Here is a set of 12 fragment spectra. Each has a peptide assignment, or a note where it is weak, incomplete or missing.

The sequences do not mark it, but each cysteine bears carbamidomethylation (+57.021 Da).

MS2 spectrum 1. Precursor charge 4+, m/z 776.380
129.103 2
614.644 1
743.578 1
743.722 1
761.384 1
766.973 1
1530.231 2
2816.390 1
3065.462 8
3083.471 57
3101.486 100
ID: no peptide assigned

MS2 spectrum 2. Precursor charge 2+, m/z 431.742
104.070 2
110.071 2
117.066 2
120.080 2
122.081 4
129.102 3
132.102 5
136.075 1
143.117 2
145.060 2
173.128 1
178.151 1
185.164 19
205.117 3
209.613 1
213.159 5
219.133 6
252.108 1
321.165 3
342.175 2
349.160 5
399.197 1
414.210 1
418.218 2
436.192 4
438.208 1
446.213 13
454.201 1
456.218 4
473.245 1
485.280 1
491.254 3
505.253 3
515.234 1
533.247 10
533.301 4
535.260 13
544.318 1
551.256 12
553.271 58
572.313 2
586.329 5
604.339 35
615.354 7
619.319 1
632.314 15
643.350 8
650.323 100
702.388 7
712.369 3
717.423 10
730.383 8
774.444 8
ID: IVPPGGHSV
Chance of being right: 99%
Chemical formula: C39H63N11O11
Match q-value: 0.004
Order not fixed by the main ion series: I1-V2, S8-V9
Identified fragments: 650.323 is y7; 553.271 is y6; 185.164 is a2; 632.314 is y7-H2O; 446.213 is int. PPGGH; 535.260 is y6-H2O; 533.247 is int. PPGGHS; 349.160 is int. PGGH; 213.159 is b2; 456.218 is y5; 436.192 is int. PGGHS; 205.117 is y2; 342.175 is y3; 110.071 is imm. H; 438.208 is y5-H2O; 399.197 is y4; 252.108 is int. GGH

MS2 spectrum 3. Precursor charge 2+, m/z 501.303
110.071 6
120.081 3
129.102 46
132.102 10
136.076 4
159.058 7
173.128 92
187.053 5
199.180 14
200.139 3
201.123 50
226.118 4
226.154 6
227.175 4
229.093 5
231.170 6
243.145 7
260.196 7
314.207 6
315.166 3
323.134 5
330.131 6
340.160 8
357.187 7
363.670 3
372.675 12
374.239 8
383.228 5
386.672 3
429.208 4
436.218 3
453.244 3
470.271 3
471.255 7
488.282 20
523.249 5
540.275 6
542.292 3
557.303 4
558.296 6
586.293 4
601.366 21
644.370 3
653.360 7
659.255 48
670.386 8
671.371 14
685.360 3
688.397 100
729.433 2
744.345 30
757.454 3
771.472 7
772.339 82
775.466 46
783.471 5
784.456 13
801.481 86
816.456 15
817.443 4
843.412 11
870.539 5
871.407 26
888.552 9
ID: SLISINNKL
Chance of being right: 99%
Chemical formula: C44H80N12O14
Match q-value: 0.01
Order not fixed by the main ion series: S1-L2
Identified fragments: 688.397 is y6; 173.128 is a2; 801.481 is y7; 201.123 is b2; 601.366 is y5; 488.282 is y4; 671.371 is y6-NH3; 199.180 is int. LI-CO; 784.456 is y7-NH3; 132.102 is y1; 670.386 is y6-H2O; 374.239 is y3; 471.255 is y4-NH3; 260.196 is y2; 357.187 is int. NNK; 243.145 is int. NK; 314.207 is b3; 783.471 is y7-H2O; 229.093 is int. NN; 383.228 is b4-H2O; 227.175 is int. LI; 429.208 is int. SINN; 315.166 is int. SIN; 470.271 is y4-H2O

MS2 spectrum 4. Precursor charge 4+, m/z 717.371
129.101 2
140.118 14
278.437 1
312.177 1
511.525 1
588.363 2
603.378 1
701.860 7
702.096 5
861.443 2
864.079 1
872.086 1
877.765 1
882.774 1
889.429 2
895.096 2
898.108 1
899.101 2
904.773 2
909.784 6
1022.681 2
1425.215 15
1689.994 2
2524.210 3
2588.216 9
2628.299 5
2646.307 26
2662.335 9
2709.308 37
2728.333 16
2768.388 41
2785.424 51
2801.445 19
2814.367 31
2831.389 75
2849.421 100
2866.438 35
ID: not identified

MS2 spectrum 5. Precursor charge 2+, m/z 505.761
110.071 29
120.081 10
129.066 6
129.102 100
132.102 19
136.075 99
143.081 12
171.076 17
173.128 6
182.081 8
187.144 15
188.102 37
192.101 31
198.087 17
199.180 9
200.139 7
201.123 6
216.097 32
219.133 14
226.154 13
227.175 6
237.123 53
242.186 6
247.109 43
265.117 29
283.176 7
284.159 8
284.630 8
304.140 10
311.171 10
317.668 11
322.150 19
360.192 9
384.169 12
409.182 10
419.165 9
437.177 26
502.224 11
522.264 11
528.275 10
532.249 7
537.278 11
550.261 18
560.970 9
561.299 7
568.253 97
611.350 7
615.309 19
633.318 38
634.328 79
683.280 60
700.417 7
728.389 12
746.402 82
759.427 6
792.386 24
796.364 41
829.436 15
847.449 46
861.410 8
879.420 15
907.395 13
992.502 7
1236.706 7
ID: YTIKNGDSL
Chance of being right: 95%
Chemical formula: C44H71N11O16
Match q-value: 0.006
Order not fixed by the main ion series: K4-D7
Identified fragments: 136.075 is imm. Y; 746.402 is y7; 237.123 is a2; 847.449 is y8; 247.109 is b2-H2O; 633.318 is y6; 265.117 is b2; 792.386 is b7; 132.102 is y1; 615.309 is y6-H2O; 829.436 is y8-H2O; 879.420 is b8; 219.133 is y2; 728.389 is y7-H2O; 360.192 is b3-H2O; 861.410 is b8-H2O; 201.123 is y2-H2O

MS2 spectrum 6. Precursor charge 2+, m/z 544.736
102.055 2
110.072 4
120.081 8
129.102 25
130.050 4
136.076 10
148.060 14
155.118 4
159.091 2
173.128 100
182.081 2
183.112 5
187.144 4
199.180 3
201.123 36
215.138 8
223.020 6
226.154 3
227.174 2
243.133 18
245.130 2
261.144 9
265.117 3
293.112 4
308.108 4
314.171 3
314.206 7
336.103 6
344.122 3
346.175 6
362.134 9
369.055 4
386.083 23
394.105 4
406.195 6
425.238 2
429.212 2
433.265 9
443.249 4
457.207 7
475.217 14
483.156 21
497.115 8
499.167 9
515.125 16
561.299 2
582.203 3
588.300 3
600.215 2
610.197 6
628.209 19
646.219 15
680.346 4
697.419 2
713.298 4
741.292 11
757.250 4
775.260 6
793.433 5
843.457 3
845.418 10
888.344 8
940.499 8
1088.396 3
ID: unidentified

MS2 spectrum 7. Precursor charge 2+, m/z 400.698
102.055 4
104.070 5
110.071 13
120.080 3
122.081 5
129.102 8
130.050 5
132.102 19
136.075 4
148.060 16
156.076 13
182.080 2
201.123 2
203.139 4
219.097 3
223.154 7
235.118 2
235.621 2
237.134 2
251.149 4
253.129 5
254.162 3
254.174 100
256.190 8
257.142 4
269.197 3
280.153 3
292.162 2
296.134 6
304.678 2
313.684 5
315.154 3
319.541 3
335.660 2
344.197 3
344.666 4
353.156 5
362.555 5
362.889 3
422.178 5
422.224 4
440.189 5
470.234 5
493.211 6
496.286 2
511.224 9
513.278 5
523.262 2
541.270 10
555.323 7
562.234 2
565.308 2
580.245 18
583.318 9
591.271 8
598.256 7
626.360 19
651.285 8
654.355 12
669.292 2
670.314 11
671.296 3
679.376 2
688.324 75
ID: unassigned

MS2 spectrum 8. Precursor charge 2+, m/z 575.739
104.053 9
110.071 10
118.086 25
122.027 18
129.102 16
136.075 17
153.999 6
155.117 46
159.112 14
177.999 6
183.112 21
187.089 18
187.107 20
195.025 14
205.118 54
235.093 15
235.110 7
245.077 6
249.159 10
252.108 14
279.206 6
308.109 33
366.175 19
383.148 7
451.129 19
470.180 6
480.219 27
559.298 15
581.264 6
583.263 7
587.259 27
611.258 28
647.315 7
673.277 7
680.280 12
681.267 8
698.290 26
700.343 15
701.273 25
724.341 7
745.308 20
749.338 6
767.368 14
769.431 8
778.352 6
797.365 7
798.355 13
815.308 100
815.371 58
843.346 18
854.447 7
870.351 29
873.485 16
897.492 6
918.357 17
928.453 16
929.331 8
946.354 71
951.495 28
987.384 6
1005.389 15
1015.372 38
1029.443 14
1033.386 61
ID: unknown

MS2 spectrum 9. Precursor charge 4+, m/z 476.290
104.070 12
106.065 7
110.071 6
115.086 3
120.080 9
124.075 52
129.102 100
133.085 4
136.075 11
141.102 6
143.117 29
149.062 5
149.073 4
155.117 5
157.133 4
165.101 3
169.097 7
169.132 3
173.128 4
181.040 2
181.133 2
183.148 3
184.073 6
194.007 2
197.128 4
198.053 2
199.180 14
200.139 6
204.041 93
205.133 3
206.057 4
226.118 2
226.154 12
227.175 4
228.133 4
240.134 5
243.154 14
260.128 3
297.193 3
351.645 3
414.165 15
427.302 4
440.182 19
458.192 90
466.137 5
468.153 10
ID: not identified

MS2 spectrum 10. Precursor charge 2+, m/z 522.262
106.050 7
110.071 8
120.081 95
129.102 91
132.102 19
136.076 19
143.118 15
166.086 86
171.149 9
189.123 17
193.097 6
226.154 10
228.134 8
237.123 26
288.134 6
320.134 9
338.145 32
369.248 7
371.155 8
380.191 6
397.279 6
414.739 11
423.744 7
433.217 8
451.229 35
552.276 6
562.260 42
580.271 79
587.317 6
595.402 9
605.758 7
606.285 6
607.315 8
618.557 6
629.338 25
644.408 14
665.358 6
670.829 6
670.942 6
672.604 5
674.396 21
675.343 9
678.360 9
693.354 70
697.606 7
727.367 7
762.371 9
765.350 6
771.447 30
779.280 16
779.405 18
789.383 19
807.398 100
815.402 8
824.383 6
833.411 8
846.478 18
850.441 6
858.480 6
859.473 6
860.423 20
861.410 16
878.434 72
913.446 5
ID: EAHLELNAF
Chance of being right: 95%
Chemical formula: C47H70N12O15
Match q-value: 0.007
Order not fixed by the main ion series: E1-H3
Identified fragments: 807.398 is b7; 120.081 is imm. F; 166.086 is y1; 580.271 is b5; 878.434 is b8; 693.354 is b6; 562.260 is b5-H2O; 451.229 is b4; 338.145 is b3; 237.123 is y2; 860.423 is b8-H2O; 789.383 is b7-H2O; 779.405 is a7; 861.410 is b8-NH3; 320.134 is b3-H2O; 675.343 is b6-H2O; 110.071 is imm. H; 228.134 is int. LN; 433.217 is b4-H2O; 552.276 is a5; 380.191 is int. HLE; 850.441 is a8; 665.358 is a6

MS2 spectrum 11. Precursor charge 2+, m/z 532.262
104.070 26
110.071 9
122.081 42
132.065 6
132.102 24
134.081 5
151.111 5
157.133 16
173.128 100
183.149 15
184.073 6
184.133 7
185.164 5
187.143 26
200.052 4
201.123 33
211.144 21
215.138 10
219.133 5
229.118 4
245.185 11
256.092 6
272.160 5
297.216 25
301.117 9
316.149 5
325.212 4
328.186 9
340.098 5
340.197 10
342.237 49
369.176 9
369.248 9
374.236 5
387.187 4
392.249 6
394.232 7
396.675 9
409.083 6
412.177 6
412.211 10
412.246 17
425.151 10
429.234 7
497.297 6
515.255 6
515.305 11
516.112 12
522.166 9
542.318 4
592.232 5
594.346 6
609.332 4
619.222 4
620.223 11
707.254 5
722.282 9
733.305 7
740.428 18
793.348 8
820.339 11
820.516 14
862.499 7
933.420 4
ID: LDVM[Oxidation]CSPLI
Chance of being right: 85%
Other possibilities: something else (15%)
Chemical formula: C45H78N10O15S2
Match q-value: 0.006
Order not fixed by the main ion series: L1-D2, M4-S6
Identified fragments: 342.237 is y3; 201.123 is a2; 132.102 is y1; 245.185 is y2; 722.282 is b6; 328.186 is b3; 229.118 is b2

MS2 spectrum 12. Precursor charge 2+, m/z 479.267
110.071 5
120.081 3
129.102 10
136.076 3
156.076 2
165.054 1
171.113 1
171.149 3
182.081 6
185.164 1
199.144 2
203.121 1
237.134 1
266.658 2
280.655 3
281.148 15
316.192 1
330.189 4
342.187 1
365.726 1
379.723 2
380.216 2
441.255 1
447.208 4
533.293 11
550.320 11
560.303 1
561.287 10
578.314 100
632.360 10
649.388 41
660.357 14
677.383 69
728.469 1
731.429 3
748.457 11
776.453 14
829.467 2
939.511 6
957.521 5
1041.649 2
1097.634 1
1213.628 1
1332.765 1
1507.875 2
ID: QGRVHVVY
Chance of being right: 95%
Chemical formula: C43H68N14O11
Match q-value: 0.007
Order not fixed by the main ion series: G2-R3
Identified fragments: 578.314 is b5; 677.383 is b6; 649.388 is a6; 281.148 is y2; 776.453 is b7; 660.357 is b6-NH3; 748.457 is a7; 550.320 is a5; 561.287 is b5-NH3; 182.081 is y1; 957.521 is precursor; 110.071 is imm. H; 330.189 is b6-H2O 2+; 136.076 is imm. Y; 171.149 is int. VV-CO; 280.655 is b5-H2O 2+; 380.216 is y3; 829.467 is y7; 199.144 is int. VV; 379.723 is b7-H2O 2+; 441.255 is b4; 560.303 is b5-H2O; 237.134 is int. VH; 342.187 is b3

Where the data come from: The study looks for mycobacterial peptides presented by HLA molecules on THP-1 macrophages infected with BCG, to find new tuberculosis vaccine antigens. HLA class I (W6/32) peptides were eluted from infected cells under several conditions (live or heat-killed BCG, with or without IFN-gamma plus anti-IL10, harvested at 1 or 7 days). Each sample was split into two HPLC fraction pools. Note that the peptides were measured with no protease digestion. Recorded on Orbitrap Fusion Lumos.